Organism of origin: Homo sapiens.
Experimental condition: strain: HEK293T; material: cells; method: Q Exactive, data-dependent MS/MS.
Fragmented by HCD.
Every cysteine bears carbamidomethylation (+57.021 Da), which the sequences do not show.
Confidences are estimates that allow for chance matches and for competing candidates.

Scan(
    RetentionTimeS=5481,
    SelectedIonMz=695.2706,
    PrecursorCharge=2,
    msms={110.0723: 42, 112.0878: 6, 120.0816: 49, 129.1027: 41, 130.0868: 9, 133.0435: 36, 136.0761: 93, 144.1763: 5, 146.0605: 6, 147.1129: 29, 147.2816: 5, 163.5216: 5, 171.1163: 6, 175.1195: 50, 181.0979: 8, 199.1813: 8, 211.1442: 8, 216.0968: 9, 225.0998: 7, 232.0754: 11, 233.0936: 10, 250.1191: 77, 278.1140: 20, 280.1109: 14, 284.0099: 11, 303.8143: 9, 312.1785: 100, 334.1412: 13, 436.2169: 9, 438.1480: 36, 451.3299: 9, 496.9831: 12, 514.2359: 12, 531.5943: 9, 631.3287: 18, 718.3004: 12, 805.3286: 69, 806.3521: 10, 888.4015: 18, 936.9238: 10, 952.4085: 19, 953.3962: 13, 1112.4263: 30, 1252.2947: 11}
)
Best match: NYCFSGM[+15.9949]SDHR
Reliability: 0.99
Mods: oxidation on M7
Molecular formula: C56H80N18O20S2
Mass error: +2.1 ppm
Cleavages seen: 7 of 10
Neutral mass: 1388.527 Da
Order taken from the database: N1-Y2, G6-M7, S8-D9
Ion assignments: 175.1195 [y1], 312.1785 [y2], 514.2359 [y4], 718.3004 [y6], 805.3286 [y7], 952.4085 [y8], 1112.4263 [y9], 278.1140 [b2], 438.1480 [b3], 888.4015 [y8-CH4SO], 250.1191 [a2], 110.0723 [H immonium], 112.0878 [R-NH3 immonium], 120.0816 [F immonium], 133.0435 [C(cam) immonium], 136.0761 [Y immonium]